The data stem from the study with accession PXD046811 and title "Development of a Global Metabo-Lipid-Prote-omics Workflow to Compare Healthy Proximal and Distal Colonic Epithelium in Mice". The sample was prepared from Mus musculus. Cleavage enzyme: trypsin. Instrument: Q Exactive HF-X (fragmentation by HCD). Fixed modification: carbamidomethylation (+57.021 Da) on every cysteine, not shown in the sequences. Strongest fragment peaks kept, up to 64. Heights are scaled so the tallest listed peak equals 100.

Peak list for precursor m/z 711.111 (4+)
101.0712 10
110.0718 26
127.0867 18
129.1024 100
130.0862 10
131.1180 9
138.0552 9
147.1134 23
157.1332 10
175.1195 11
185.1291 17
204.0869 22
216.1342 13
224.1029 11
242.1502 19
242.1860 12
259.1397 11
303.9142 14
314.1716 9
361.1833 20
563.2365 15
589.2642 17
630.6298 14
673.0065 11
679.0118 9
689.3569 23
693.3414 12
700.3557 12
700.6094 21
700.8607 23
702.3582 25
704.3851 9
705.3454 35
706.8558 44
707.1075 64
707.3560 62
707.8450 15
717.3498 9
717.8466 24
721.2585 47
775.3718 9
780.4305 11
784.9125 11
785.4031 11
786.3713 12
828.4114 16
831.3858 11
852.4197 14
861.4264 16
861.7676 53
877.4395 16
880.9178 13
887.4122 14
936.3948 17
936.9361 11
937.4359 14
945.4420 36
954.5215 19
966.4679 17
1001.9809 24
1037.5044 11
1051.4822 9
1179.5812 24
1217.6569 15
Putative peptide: SK[+43.0058]TSNRPLMVIHHLDECPHSQALK (20%); [+43.0058]-SKTSNRPLMVIHHLDECPHSQALK (5%)
Same sequence; the site is what is uncertain.
Precursor neutral mass: 2840.415 Da
Fragment assignments, assuming the first: y1-H2O (129.1024), parent-NH3++++ isotope (707.1075), parent-NH3++++ 2nd isotope (707.3560), y22+++ (861.7676), parent-NH3++++ (706.8558), imm. H (110.0718), y12++ (717.8466), y1 (147.1134), y23++++ (689.3569), b22+++ (861.4264), y13++ (786.3713), y2-H2O (242.1860), y7 (780.4305), b2 (259.1397), y1-NH3 (130.0862), imm. Q (101.0712), b6 (717.3498), y9-H2O (1051.4822), b12++ (704.3851)